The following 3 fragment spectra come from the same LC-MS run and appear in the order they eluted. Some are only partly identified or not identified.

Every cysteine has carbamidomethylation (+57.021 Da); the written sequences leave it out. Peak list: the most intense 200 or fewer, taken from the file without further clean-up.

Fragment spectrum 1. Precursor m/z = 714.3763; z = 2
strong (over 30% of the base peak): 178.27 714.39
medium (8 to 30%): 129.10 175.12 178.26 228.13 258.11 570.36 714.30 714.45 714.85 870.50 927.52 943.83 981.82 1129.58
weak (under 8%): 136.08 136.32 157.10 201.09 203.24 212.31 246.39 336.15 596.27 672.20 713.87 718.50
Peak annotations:
m/z 570.36: y6
m/z 870.50: y10
m/z 927.52: y11 +G
m/z 1129.58: y13 +DS
m/z 157.10: b2 +GV
m/z 228.13: b3 +A
m/z 129.10: a2
m/z 258.11: internal AAD
Match: GVAADSGGGVSPALAAK
How sure: 90%

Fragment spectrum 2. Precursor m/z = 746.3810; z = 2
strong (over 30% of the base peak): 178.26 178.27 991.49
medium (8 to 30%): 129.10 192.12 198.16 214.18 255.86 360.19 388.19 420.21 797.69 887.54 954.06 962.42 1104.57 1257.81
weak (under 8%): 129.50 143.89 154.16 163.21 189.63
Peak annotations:
m/z 420.21: y4
m/z 991.49: y9
m/z 1104.57: y10 +I
m/z 388.19: b3 +(-17.03)-QYI
m/z 129.10: y1-H2O
m/z 360.19: a3
Match: (-17.03)-QYIISEELISEGK
How sure: 90%

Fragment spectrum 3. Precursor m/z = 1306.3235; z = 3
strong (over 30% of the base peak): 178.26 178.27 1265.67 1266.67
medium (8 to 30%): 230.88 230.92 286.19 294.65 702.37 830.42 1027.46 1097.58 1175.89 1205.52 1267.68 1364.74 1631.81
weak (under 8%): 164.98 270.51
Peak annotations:
m/z 702.37: y6
m/z 830.42: y7 +Q
m/z 1097.58: y10 +PAV
m/z 1265.67: y12 +PA
m/z 1364.74: y13 +V
m/z 1027.46: b11
m/z 1266.67: y12+i
m/z 1267.68: y12+2i
Match: (-17.03)-QKGDTPASSTAPTEAAQIISAAGDTLSVPAPAVQPEESLK
How sure: 60%

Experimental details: Putamen and entorhinal cortex patches lysed in RIPA; 5 µg protein short SDS-PAGE, in-gel trypsin digestion, peptide extraction; label-free LC-MS/MS on Orbitrap Fusion Lumos. The sample: organism: Papio (baboon). Protease for the digest: trypsin. Instrument: Orbitrap Fusion Lumos (fragmentation by HCD).